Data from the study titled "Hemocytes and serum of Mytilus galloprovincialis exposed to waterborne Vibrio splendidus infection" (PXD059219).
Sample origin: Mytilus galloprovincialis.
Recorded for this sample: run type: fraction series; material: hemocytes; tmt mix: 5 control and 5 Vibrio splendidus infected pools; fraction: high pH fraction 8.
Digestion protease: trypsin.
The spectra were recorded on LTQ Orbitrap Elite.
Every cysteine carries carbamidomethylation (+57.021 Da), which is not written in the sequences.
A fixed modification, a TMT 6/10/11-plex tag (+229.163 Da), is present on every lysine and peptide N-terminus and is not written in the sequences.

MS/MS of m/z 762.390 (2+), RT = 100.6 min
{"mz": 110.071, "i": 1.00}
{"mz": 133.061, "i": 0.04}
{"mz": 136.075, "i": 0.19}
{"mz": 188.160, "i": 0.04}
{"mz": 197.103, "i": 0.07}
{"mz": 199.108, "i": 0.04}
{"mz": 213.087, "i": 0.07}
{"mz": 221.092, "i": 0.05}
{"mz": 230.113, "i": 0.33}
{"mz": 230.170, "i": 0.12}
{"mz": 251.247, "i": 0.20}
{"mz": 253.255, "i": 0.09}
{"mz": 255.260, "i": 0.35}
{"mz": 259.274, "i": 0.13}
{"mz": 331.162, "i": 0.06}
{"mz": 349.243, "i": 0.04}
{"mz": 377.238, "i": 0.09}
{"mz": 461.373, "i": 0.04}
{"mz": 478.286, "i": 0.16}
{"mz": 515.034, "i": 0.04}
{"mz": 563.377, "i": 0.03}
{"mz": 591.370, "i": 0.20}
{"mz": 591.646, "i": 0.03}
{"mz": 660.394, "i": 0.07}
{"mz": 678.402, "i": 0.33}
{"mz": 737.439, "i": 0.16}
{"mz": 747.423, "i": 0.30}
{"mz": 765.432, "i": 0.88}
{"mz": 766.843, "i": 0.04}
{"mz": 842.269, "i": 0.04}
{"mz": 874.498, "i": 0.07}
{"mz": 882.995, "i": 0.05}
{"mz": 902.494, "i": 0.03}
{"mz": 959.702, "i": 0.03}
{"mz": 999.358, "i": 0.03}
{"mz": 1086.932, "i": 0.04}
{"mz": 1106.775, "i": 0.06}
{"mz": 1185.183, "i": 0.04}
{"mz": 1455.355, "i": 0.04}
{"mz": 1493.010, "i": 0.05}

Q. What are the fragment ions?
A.
133.061  y1 +N
230.113  y2 +P
331.162  y3 +T
377.238  b1 +F
478.286  b2 +T
591.370  b3 +L
678.402  b4 +S
765.432  b5 +S
902.494  b6 +H
213.087  y2-17
660.394  b4-18
747.423  b5-18
349.243  a1
563.377  a3
737.439  a5
874.498  a6
199.108  internal TP
221.092  internal YG
110.071  imm. H
136.075  imm. Y
230.170  tag ion

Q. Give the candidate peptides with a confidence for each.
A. {"FTLSSHYGATPN": "99%"}

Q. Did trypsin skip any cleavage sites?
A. No missed sites.

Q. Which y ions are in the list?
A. y1, y2 and y3.

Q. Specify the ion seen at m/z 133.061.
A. The ion observed at m/z 133.061 is y1. It represents the last residue (N), charge 1+.

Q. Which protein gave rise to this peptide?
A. Uncharacterized protein (MGAL_10B068679, A0A8B6CG35), residues 110 to 121; number of other genes with the same peptide: 1.